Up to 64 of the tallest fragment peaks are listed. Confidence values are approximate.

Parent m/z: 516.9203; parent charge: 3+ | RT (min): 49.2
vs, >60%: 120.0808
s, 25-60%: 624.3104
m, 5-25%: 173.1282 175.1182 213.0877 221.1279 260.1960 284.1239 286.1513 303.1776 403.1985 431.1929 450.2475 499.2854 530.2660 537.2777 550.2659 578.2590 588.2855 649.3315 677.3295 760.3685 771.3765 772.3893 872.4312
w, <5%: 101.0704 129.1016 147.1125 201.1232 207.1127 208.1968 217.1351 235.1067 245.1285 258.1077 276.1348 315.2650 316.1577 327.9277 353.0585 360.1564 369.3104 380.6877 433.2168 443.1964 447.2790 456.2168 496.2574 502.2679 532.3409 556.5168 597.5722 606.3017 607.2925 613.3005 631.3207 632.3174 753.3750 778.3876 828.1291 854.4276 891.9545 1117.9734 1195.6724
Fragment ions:
175.1182  y1 +R
303.1776  y2 +Q
450.2475  y3 +F
537.2777  y4 +S
624.3104  y5 +S
771.3765  y6 +F
872.4312  y7 +T
245.1285  b2 +FP
360.1564  b3 +D
431.1929  b4 +A
578.2590  b5 +F
677.3295  b6 +V
778.3876  b7 +T
286.1513  y2-NH3
433.2168  y3-NH3
606.3017  y5-H2O
607.2925  y5-NH3
753.3750  y6-H2O
854.4276  y7-H2O
760.3685  b7-H2O
217.1351  a2
403.1985  a4
550.2659  a5
649.3315  a6
173.1282  VT-CO internal
201.1232  VT internal
207.1127  FS-CO internal
213.0877  PD internal
235.1067  FS internal
276.1348  FQ internal
284.1239  PDA internal
101.0704  imm. Q
120.0808  imm. F
Possible peptides:
  FPDAFVTFSSFQR (confidence 99%)
Modified residues: none
Monoisotopic mass: 1547.7409 Da
Error: -1.2 ppm
Backbone bonds with an ion: 11 of 12
Source protein: Thyroglobulin (TG, P01266)
Position in protein: 214-226
Order not fixed by the main ion series: F1-P2

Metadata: Organism(s): Homo sapiens. Proteins were proteolysed with trypsin. The spectra were recorded with HCD fragmentation.